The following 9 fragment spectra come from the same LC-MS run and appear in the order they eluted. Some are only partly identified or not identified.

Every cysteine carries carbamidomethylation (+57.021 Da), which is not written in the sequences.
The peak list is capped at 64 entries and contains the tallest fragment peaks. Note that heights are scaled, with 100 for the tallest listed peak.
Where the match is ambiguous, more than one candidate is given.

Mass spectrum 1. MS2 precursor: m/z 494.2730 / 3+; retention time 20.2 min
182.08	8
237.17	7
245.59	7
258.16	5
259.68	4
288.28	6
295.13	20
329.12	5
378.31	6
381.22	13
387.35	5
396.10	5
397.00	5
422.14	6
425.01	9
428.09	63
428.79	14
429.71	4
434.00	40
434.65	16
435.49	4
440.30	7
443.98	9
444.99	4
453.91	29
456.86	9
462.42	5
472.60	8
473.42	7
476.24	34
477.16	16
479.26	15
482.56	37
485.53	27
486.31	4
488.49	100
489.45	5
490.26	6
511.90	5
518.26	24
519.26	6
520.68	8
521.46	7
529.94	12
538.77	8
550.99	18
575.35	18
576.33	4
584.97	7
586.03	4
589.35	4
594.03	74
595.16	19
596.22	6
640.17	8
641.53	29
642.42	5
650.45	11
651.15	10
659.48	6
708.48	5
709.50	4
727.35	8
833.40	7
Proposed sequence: SRHHGPTITAKLY
Assignment confidence: secure
Calculated mass: 1479.7946 Da; Protein: Protein AMBP (AMBP, P02760); Organism: Homo sapiens; Precursor neutral mass: 1479.797 Da; Stretches of unproven order: S1-H3, P6-T7, T9-A10
Interpreted peaks:
182.08	8	y1+
237.17	7	unassigned
245.59	7	unassigned
258.16	5	unassigned
259.68	4	b4++
288.28	6	unassigned
295.13	20	y2+
329.12	5	unassigned
378.31	6	unassigned
381.22	13	b3+
387.35	5	b7++
396.10	5	unassigned
397.00	5	unassigned
422.14	6	unassigned
425.01	9	unassigned
428.09	63	unassigned
428.79	14	unassigned
429.71	4	unassigned
434.00	40	b12+++
434.65	16	unassigned
435.49	4	unassigned
440.30	7	unassigned
443.98	9	b8++
444.99	4	unassigned
453.91	29	y8++
456.86	9	unassigned
462.42	5	unassigned
472.60	8	unassigned
473.42	7	unassigned
476.24	34	y4-H2O+
477.16	16	unassigned
479.26	15	unassigned
482.56	37	y9++
485.53	27	unassigned
486.31	4	unassigned
488.49	100	prec-H2O+++
489.45	5	unassigned
490.26	6	unassigned
511.90	5	unassigned
518.26	24	b4+
519.26	6	b4+ isotope
520.68	8	unassigned
521.46	7	unassigned
529.94	12	b10++
538.77	8	unassigned
550.99	18	y10++
575.35	18	b5+
576.33	4	b5+ isotope
584.97	7	unassigned
586.03	4	unassigned
589.35	4	unassigned
594.03	74	b11++
595.16	19	unassigned
596.22	6	unassigned
640.17	8	unassigned
641.53	29	b12-H2O++
642.42	5	unassigned
650.45	11	b12++
651.15	10	unassigned
659.48	6	unassigned
708.48	5	y6+
709.50	4	unassigned
727.35	8	unassigned
833.40	7	unassigned

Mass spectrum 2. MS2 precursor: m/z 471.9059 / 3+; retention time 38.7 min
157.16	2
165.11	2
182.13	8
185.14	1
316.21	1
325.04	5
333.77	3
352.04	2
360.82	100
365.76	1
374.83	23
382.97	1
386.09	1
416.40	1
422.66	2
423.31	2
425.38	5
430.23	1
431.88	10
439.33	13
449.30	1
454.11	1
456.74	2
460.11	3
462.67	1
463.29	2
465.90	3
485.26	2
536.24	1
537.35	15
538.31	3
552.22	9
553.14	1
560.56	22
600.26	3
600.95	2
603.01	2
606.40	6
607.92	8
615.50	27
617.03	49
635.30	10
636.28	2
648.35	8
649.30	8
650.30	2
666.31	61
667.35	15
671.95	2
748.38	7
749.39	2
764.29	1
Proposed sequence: ALDHDPVENKIY
Assignment confidence: secure
Calculated mass: 1412.6936 Da; Protein: Pro-epidermal growth factor (EGF, P01133); Organism: Homo sapiens; Precursor neutral mass: 1412.696 Da; Stretches of unproven order: D3-D5, N9-K10
Interpreted peaks:
157.16	2	unassigned
165.11	2	unassigned
182.13	8	y1+
185.14	1	unassigned
316.21	1	unassigned
325.04	5	unassigned
333.77	3	y5++
352.04	2	unassigned
360.82	100	unassigned
365.76	1	unassigned
374.83	23	b7++
382.97	1	unassigned
386.09	1	unassigned
416.40	1	unassigned
422.66	2	unassigned
423.31	2	unassigned
425.38	5	unassigned
430.23	1	unassigned
431.88	10	y7++
439.33	13	b8++
449.30	1	unassigned
454.11	1	unassigned
456.74	2	unassigned
460.11	3	unassigned
462.67	1	unassigned
463.29	2	unassigned
465.90	3	unassigned
485.26	2	unassigned
536.24	1	unassigned
537.35	15	y4+
538.31	3	y4+ isotope
552.22	9	b5+
553.14	1	b5+ isotope
560.56	22	b10++
600.26	3	unassigned
600.95	2	unassigned
603.01	2	unassigned
606.40	6	y10-H2O++
607.92	8	b11-H2O++
615.50	27	y10++
617.03	49	b11++
635.30	10	unassigned
636.28	2	unassigned
648.35	8	y5-H2O+
649.30	8	b6+
650.30	2	b6+ isotope
666.31	61	y5+
667.35	15	y5+ isotope
671.95	2	y11++
748.38	7	b7+
749.39	2	b7+ isotope
764.29	1	unassigned

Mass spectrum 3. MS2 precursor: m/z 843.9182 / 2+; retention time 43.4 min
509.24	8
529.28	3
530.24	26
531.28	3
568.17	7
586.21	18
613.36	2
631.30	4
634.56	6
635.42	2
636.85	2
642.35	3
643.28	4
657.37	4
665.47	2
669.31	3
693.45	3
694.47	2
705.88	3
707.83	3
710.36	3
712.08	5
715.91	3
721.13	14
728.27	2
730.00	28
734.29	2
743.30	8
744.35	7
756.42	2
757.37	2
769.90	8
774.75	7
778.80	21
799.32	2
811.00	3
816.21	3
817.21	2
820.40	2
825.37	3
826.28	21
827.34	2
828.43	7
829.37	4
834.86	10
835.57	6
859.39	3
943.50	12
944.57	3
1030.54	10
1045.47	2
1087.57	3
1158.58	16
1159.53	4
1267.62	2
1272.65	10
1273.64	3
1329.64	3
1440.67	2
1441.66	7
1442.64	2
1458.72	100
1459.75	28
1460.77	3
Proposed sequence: TTIVARDADSGANGEPL
Assignment confidence: secure
Calculated mass: 1685.8220 Da; Protein: Protocadherin-12 (PCDH12, Q9NPG4); Organism: Homo sapiens; Precursor neutral mass: 1685.822 Da; Stretches of unproven order: I3-R6, D7-A8, N13-G14, P16-L17
Interpreted peaks:
509.24	8	unassigned
529.28	3	y5+
530.24	26	unassigned
531.28	3	unassigned
568.17	7	unassigned
586.21	18	unassigned
613.36	2	unassigned
631.30	4	unassigned
634.56	6	unassigned
635.42	2	unassigned
636.85	2	unassigned
642.35	3	b6+
643.28	4	unassigned
657.37	4	y7+
665.47	2	unassigned
669.31	3	unassigned
693.45	3	unassigned
694.47	2	unassigned
705.88	3	unassigned
707.83	3	unassigned
710.36	3	unassigned
712.08	5	unassigned
715.91	3	unassigned
721.13	14	unassigned
728.27	2	unassigned
730.00	28	b15++
734.29	2	unassigned
743.30	8	y15++
744.35	7	unassigned
756.42	2	unassigned
757.37	2	unassigned
769.90	8	unassigned
774.75	7	unassigned
778.80	21	unassigned
799.32	2	unassigned
811.00	3	unassigned
816.21	3	unassigned
817.21	2	unassigned
820.40	2	unassigned
825.37	3	unassigned
826.28	21	unassigned
827.34	2	unassigned
828.43	7	b8+
829.37	4	b8+ isotope
834.86	10	prec-H2O++
835.57	6	unassigned
859.39	3	y9+
943.50	12	b9+
944.57	3	b9+ isotope
1030.54	10	b10+
1045.47	2	y11+
1087.57	3	b11+
1158.58	16	b12+
1159.53	4	b12+ isotope
1267.62	2	unassigned
1272.65	10	y13+ or b13+
1273.64	3	unassigned
1329.64	3	b14+
1440.67	2	b15-H2O+
1441.66	7	b15-NH3+
1442.64	2	b15-NH3+ isotope
1458.72	100	b15+
1459.75	28	b15+ isotope
1460.77	3	unassigned

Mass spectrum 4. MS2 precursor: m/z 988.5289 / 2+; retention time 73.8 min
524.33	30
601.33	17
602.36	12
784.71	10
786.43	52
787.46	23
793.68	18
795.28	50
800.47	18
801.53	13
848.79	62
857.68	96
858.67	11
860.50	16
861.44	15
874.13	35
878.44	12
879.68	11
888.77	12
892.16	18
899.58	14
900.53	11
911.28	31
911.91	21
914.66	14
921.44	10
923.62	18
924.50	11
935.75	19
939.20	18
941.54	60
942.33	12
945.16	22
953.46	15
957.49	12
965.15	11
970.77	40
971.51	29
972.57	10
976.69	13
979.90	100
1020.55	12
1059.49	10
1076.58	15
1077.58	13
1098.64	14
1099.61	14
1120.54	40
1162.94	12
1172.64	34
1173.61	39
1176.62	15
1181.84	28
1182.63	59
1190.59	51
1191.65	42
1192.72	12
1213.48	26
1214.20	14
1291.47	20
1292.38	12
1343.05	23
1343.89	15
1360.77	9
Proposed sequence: EAGKDDYVKALPGQLKPF
Assignment confidence: secure
Calculated mass: 1975.0415 Da; Protein: Glutathione S-transferase P (GSTP1, P09211); Organism: Homo sapiens; Precursor neutral mass: 1975.043 Da; Stretches of unproven order: E1-A2, G3-D6, Y7-V8, P12-K16, P17-F18
Interpreted peaks:
524.33	30	unassigned
601.33	17	unassigned
602.36	12	unassigned
784.71	10	unassigned
786.43	52	y7+
787.46	23	y7+ isotope
793.68	18	unassigned
795.28	50	unassigned
800.47	18	unassigned
801.53	13	unassigned
848.79	62	unassigned
857.68	96	b16++
858.67	11	unassigned
860.50	16	unassigned
861.44	15	unassigned
874.13	35	unassigned
878.44	12	b8+
879.68	11	unassigned
888.77	12	y16++
892.16	18	unassigned
899.58	14	y8+
900.53	11	unassigned
911.28	31	unassigned
911.91	21	unassigned
914.66	14	unassigned
921.44	10	unassigned
923.62	18	unassigned
924.50	11	unassigned
935.75	19	unassigned
939.20	18	unassigned
941.54	60	unassigned
942.33	12	unassigned
945.16	22	unassigned
953.46	15	unassigned
957.49	12	unassigned
965.15	11	unassigned
970.77	40	y9+
971.51	29	unassigned
972.57	10	unassigned
976.69	13	unassigned
979.90	100	prec-H2O++
1020.55	12	unassigned
1059.49	10	b10-H2O+
1076.58	15	unassigned
1077.58	13	unassigned
1098.64	14	y10+
1099.61	14	unassigned
1120.54	40	unassigned
1162.94	12	unassigned
1172.64	34	b11-H2O+
1173.61	39	unassigned
1176.62	15	unassigned
1181.84	28	unassigned
1182.63	59	unassigned
1190.59	51	b11+
1191.65	42	b11+ isotope
1192.72	12	unassigned
1213.48	26	unassigned
1214.20	14	unassigned
1291.47	20	unassigned
1292.38	12	unassigned
1343.05	23	unassigned
1343.89	15	unassigned
1360.77	9	y12+

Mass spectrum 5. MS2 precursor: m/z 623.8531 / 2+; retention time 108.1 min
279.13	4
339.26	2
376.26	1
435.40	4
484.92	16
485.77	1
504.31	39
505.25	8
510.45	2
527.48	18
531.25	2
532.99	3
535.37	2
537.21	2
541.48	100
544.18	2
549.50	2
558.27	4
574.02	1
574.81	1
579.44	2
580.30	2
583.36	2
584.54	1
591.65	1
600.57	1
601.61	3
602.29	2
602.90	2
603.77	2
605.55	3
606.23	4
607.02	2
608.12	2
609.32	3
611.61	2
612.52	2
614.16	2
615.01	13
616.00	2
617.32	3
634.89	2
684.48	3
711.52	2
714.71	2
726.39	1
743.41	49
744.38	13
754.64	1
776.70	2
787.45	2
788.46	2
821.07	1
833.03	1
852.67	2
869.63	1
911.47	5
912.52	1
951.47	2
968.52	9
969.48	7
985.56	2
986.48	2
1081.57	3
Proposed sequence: NM[Oxidation]LRVLPAGLF
Assignment confidence: secure
Calculated mass: 1245.6904 Da; Protein: Carboxypeptidase N subunit 2 (CPN2, P22792); Organism: Homo sapiens; Precursor neutral mass: 1245.692 Da; Stretches of unproven order: N1-M2, L3-V5, P7-A8
Interpreted peaks:
279.13	4	y2+
339.26	2	unassigned
376.26	1	unassigned
435.40	4	unassigned
484.92	16	b9++
485.77	1	unassigned
504.31	39	y5+
505.25	8	y5+ isotope
510.45	2	unassigned
527.48	18	unassigned
531.25	2	unassigned
532.99	3	unassigned
535.37	2	unassigned
537.21	2	unassigned
541.48	100	b10++
544.18	2	unassigned
549.50	2	unassigned
558.27	4	unassigned
574.02	1	unassigned
574.81	1	unassigned
579.44	2	unassigned
580.30	2	unassigned
583.36	2	unassigned
584.54	1	unassigned
591.65	1	unassigned
600.57	1	unassigned
601.61	3	unassigned
602.29	2	a5+
602.90	2	unassigned
603.77	2	unassigned
605.55	3	unassigned
606.23	4	unassigned
607.02	2	unassigned
608.12	2	unassigned
609.32	3	unassigned
611.61	2	unassigned
612.52	2	unassigned
614.16	2	unassigned
615.01	13	prec-H2O++
616.00	2	unassigned
617.32	3	y6+
634.89	2	unassigned
684.48	3	unassigned
711.52	2	unassigned
714.71	2	unassigned
726.39	1	unassigned
743.41	49	b6+
744.38	13	b6+ isotope
754.64	1	unassigned
776.70	2	unassigned
787.45	2	unassigned
788.46	2	unassigned
821.07	1	unassigned
833.03	1	unassigned
852.67	2	unassigned
869.63	1	unassigned
911.47	5	b8+
912.52	1	b8+ isotope
951.47	2	unassigned
968.52	9	b9+
969.48	7	unassigned
985.56	2	y9+
986.48	2	y9+ isotope
1081.57	3	b10+

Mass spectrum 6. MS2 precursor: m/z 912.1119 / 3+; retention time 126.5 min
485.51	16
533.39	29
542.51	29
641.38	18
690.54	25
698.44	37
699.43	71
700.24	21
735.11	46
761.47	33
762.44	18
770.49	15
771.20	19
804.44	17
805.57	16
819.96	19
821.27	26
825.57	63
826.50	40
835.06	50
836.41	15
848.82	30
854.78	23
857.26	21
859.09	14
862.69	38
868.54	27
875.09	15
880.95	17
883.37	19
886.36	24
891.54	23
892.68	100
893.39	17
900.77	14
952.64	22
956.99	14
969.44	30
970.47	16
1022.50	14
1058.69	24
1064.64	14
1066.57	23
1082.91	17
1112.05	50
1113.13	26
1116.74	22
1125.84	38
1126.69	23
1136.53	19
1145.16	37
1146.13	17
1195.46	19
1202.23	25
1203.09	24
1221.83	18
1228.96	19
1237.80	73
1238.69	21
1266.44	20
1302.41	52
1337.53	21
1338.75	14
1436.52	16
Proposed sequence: TPQTRLGETVSQVAAEDFDSGVNAEL
Assignment confidence: secure
Calculated mass: 2733.3093 Da; Protein: Protocadherin-1 (PCDH1, Q08174); Organism: Homo sapiens; Precursor neutral mass: 2733.314 Da; Stretches of unproven order: T1-E8, T9-V10, S11-Q12, D19-V22
Interpreted peaks:
485.51	16	unassigned
533.39	29	unassigned
542.51	29	b10++
641.38	18	unassigned
690.54	25	b13-H2O++
698.44	37	unassigned
699.43	71	b13++
700.24	21	unassigned
735.11	46	b14++
761.47	33	b15-H2O++
762.44	18	unassigned
770.49	15	b15++
771.20	19	unassigned
804.44	17	y8+
805.57	16	unassigned
819.96	19	unassigned
821.27	26	unassigned
825.57	63	unassigned
826.50	40	unassigned
835.06	50	b16++
836.41	15	unassigned
848.82	30	unassigned
854.78	23	unassigned
857.26	21	unassigned
859.09	14	unassigned
862.69	38	unassigned
868.54	27	unassigned
875.09	15	unassigned
880.95	17	unassigned
883.37	19	b8+
886.36	24	unassigned
891.54	23	unassigned
892.68	100	b17++
893.39	17	unassigned
900.77	14	unassigned
952.64	22	unassigned
956.99	14	b18-H2O++
969.44	30	unassigned
970.47	16	unassigned
1022.50	14	unassigned
1058.69	24	unassigned
1064.64	14	unassigned
1066.57	23	y10+
1082.91	17	unassigned
1112.05	50	unassigned
1113.13	26	unassigned
1116.74	22	unassigned
1125.84	38	unassigned
1126.69	23	unassigned
1136.53	19	unassigned
1145.16	37	b22++
1146.13	17	unassigned
1195.46	19	y11+
1202.23	25	b23++
1203.09	24	unassigned
1221.83	18	unassigned
1228.96	19	unassigned
1237.80	73	b24++
1238.69	21	unassigned
1266.44	20	y12+
1302.41	52	b25++
1337.53	21	y13+
1338.75	14	unassigned
1436.52	16	y14+

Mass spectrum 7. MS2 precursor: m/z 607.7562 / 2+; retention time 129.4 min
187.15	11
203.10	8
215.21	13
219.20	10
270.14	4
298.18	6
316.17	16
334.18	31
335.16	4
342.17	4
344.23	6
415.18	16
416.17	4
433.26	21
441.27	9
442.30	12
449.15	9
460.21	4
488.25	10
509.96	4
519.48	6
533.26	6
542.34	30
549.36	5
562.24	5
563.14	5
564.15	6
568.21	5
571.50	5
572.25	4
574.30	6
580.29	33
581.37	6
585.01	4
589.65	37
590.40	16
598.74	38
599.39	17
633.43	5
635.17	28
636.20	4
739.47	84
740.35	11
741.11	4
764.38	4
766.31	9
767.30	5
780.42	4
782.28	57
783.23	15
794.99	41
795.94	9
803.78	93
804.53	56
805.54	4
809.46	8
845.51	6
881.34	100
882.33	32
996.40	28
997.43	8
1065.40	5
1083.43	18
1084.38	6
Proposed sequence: M[Oxidation]GDEWFVDSL
Assignment confidence: secure
Calculated mass: 1213.4961 Da; Protein: Lysosomal protective protein (CTSA, P10619); Organism: Homo sapiens; Precursor neutral mass: 1213.498 Da; Stretches of unproven order: M1-E4
Interpreted peaks:
187.15	11	b2-H2O+
203.10	8	unassigned
215.21	13	unassigned
219.20	10	y2+
270.14	4	unassigned
298.18	6	unassigned
316.17	16	y3-H2O+
334.18	31	y3+
335.16	4	unassigned
342.17	4	unassigned
344.23	6	unassigned
415.18	16	y4-H2O+
416.17	4	unassigned
433.26	21	y4+
441.27	9	unassigned
442.30	12	unassigned
449.15	9	b4+
460.21	4	unassigned
488.25	10	unassigned
509.96	4	unassigned
519.48	6	unassigned
533.26	6	unassigned
542.34	30	unassigned
549.36	5	unassigned
562.24	5	y5-H2O+
563.14	5	unassigned
564.15	6	unassigned
568.21	5	unassigned
571.50	5	unassigned
572.25	4	unassigned
574.30	6	unassigned
580.29	33	y5+
581.37	6	y5+ isotope
585.01	4	unassigned
589.65	37	unassigned
590.40	16	unassigned
598.74	38	prec-H2O++
599.39	17	unassigned
633.43	5	unassigned
635.17	28	b5+
636.20	4	b5+ isotope
739.47	84	unassigned
740.35	11	unassigned
741.11	4	unassigned
764.38	4	b6-H2O+
766.31	9	y6+
767.30	5	y6+ isotope
780.42	4	unassigned
782.28	57	b6+
783.23	15	b6+ isotope
794.99	41	unassigned
795.94	9	unassigned
803.78	93	unassigned
804.53	56	unassigned
805.54	4	unassigned
809.46	8	unassigned
845.51	6	unassigned
881.34	100	b7+
882.33	32	b7+ isotope
996.40	28	b8+
997.43	8	b8+ isotope
1065.40	5	b9-H2O+
1083.43	18	b9+
1084.38	6	b9+ isotope

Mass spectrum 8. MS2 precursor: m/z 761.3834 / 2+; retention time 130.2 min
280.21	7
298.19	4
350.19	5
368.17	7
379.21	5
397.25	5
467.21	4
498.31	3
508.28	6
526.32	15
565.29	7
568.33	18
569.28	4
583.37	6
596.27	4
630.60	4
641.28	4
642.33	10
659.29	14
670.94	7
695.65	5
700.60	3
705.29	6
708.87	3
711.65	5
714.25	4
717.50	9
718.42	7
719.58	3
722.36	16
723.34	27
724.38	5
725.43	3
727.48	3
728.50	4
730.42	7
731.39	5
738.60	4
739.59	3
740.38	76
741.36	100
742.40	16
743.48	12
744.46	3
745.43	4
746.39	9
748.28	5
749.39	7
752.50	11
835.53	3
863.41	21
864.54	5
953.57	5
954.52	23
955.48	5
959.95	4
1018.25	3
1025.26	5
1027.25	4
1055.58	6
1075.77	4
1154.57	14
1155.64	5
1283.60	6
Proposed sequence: TGSLNWVPVTVEGY
Assignment confidence: probable
Calculated mass: 1520.7511 Da; Precursor neutral mass: 1520.752 Da; Stretches of unproven order: T1-W6, V7-V9, G13-Y14
Interpreted peaks:
280.21	7	unassigned
298.19	4	unassigned
350.19	5	y3-H2O+
368.17	7	y3+
379.21	5	unassigned
397.25	5	unassigned
467.21	4	y4+
498.31	3	unassigned
508.28	6	unassigned
526.32	15	unassigned
565.29	7	unassigned
568.33	18	y5+
569.28	4	y5+ isotope
583.37	6	unassigned
596.27	4	unassigned
630.60	4	unassigned
641.28	4	b6-H2O+
642.33	10	b6-NH3+
659.29	14	b6+
670.94	7	unassigned
695.65	5	unassigned
700.60	3	unassigned
705.29	6	unassigned
708.87	3	unassigned
711.65	5	unassigned
714.25	4	unassigned
717.50	9	unassigned
718.42	7	unassigned
719.58	3	unassigned
722.36	16	unassigned
723.34	27	unassigned
724.38	5	unassigned
725.43	3	unassigned
727.48	3	unassigned
728.50	4	unassigned
730.42	7	a7+
731.39	5	unassigned
738.60	4	unassigned
739.59	3	unassigned
740.38	76	b7-H2O+
741.36	100	b7-NH3+
742.40	16	b7-NH3+ isotope
743.48	12	unassigned
744.46	3	unassigned
745.43	4	unassigned
746.39	9	y7-H2O+
748.28	5	unassigned
749.39	7	unassigned
752.50	11	prec-H2O++
835.53	3	unassigned
863.41	21	y8+
864.54	5	y8+ isotope
953.57	5	unassigned
954.52	23	b9+
955.48	5	b9+ isotope
959.95	4	unassigned
1018.25	3	unassigned
1025.26	5	unassigned
1027.25	4	unassigned
1055.58	6	b10+
1075.77	4	unassigned
1154.57	14	b11+
1155.64	5	b11+ isotope
1283.60	6	b12+

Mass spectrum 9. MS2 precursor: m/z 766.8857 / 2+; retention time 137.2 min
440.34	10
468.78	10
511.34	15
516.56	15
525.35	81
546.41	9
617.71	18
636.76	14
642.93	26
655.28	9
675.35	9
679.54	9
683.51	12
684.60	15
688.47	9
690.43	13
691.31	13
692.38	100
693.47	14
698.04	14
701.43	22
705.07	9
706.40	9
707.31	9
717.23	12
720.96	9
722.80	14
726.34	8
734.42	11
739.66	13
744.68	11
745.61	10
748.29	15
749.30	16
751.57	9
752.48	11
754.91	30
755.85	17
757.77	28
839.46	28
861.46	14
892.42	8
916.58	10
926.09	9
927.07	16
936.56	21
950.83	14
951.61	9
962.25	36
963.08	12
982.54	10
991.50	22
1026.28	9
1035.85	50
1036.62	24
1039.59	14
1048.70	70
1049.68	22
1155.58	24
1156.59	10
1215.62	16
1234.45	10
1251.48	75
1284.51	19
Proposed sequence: LTYPPGGWDEVSVL
Assignment confidence: uncertain
Precursor neutral mass: 1531.757 Da
Interpreted peaks:
440.34	10	unassigned
468.78	10	unassigned
511.34	15	unassigned
516.56	15	unassigned
525.35	81	unassigned
546.41	9	y5+
617.71	18	unassigned
636.76	14	unassigned
642.93	26	unassigned
655.28	9	unassigned
675.35	9	unassigned
679.54	9	unassigned
683.51	12	unassigned
684.60	15	unassigned
688.47	9	unassigned
690.43	13	unassigned
691.31	13	unassigned
692.38	100	unassigned
693.47	14	unassigned
698.04	14	unassigned
701.43	22	unassigned
705.07	9	unassigned
706.40	9	unassigned
707.31	9	unassigned
717.23	12	unassigned
720.96	9	unassigned
722.80	14	unassigned
726.34	8	unassigned
734.42	11	unassigned
739.66	13	unassigned
744.68	11	unassigned
745.61	10	unassigned
748.29	15	unassigned
749.30	16	unassigned
751.57	9	unassigned
752.48	11	unassigned
754.91	30	unassigned
755.85	17	unassigned
757.77	28	prec-H2O++
839.46	28	unassigned
861.46	14	unassigned
892.42	8	unassigned
916.58	10	unassigned
926.09	9	unassigned
927.07	16	unassigned
936.56	21	unassigned
950.83	14	unassigned
951.61	9	unassigned
962.25	36	unassigned
963.08	12	unassigned
982.54	10	unassigned
991.50	22	unassigned
1026.28	9	unassigned
1035.85	50	unassigned
1036.62	24	unassigned
1039.59	14	unassigned
1048.70	70	unassigned
1049.68	22	unassigned
1155.58	24	y11+
1156.59	10	y11+ isotope
1215.62	16	b11+
1234.45	10	unassigned
1251.48	75	unassigned
1284.51	19	b12-H2O+

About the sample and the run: organism=Homo sapiens. The sample: method: Orbitrap Fusion Lumos, chymotrypsin digest, CID. The protein sample was treated with chymotrypsin for digestion. Precursor fragmentation: CID. Fragment masses are of low resolution, good to about 0.5 m/z.